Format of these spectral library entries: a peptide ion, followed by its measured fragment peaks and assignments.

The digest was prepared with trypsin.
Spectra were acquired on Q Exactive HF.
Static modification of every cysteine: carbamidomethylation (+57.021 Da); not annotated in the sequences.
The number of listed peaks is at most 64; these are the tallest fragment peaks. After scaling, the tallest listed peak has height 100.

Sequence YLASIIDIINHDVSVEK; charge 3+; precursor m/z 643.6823
'136.075': 100 [Imm-Y]
'147.113': 13 [y1]
'157.133': 2 [int LA-CO]
'159.077': 2 [int AS]
'159.092': 6
'171.113': 4
'171.149': 2
'173.128': 17 [int SI-CO]
'175.119': 6
'183.113': 2 [int SI-H2O]
'185.128': 4 [int LA]
'185.165': 2
'197.128': 2
'199.180': 6 [int II-CO]
'200.139': 2 [int IN-CO]
'201.123': 16 [int SI]
'211.144': 2
'215.139': 4
'217.134': 2
'221.128': 5
'227.175': 4 [int II]
'228.134': 4 [int IN]
'229.118': 9 [int ID]
'233.165': 2
'240.134': 4
'243.133': 2
'249.159': 73 [a2]
'252.108': 2 [int NH]
'253.092': 2 [int HD]
'254.150': 20
'258.144': 9 [y2-H2O]
'263.138': 30
'272.158': 10 [y5-H2O++]
'276.153': 8 [y2]
'277.154': 23 [b2]
'342.206': 8
'348.191': 2 [b3]
'367.136': 2 [int NHD]
'373.150': 2
'429.237': 2
'462.254': 6 [y4]
'466.203': 2 [int NHDV]
'482.260': 4
'500.272': 2
'520.764': 2 [y9++]
'561.320': 4 [y5]
'577.316': 2 [y10++]
'579.290': 4
'634.830': 4 [y11++]
'676.350': 8 [y6]
'691.365': 7 [y12++]
'708.333': 4
'779.398': 2
'807.405': 2
'813.405': 8 [y7]
'827.445': 4 [b15++]
'876.410': 2
'894.416': 4
'920.476': 2
'927.450': 13 [y8]
'1040.531': 12 [y9]
'1153.622': 4 [y10]
'1268.648': 9 [y11]
'1381.716': 6 [y12]
P(correct): 99%

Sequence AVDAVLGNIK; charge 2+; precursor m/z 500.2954
'70.066': 6
'72.081': 63 [Imm-V]
'84.081': 3 [Imm-K-NH3]
'86.097': 19 [Imm-L/I]
'87.056': 3 [Imm-N]
'110.071': 5
'120.081': 6
'129.102': 7 [y1-H2O]
'130.086': 3 [y1-NH3]
'131.081': 2
'136.076': 3
'143.118': 100 [a2]
'147.113': 9 [y1]
'159.076': 4 [int DA-CO]
'159.113': 2
'166.061': 2
'171.112': 33 [b2]
'172.071': 4 [int GN]
'173.128': 2
'175.119': 2
'183.112': 2
'185.165': 2 [int VL-CO]
'187.071': 7 [int DA]
'199.180': 2
'200.139': 9
'210.751': 2
'213.159': 3 [int VL]
'215.102': 4 [int VD]
'235.119': 5
'240.134': 2
'241.118': 1
'257.160': 2
'258.145': 2 [a3]
'260.196': 5 [y2]
'285.156': 15 [int LGN]
'286.139': 37 [b3]
'314.134': 2
'329.181': 3 [a4]
'332.193': 2
'338.661': 4
'339.203': 2
'357.173': 9 [b4]
'357.214': 2 [y3-NH3]
'370.244': 5
'374.239': 5 [y3]
'384.224': 3 [int VLGN]
'387.189': 2
'398.239': 3 [int LGNI]
'399.224': 4 [int DAVL]
'414.234': 3 [y4-NH3]
'428.249': 2 [a5]
'431.261': 19 [y4]
'456.246': 3 [b5]
'479.259': 2
'527.319': 2 [y5-NH3]
'539.257': 2
'544.345': 20 [y5]
'553.262': 2
'570.287': 2
'643.412': 9 [y6]
'683.370': 2
'714.452': 7 [y7]
'771.435': 2
'829.477': 15 [y8]
P(correct): 99%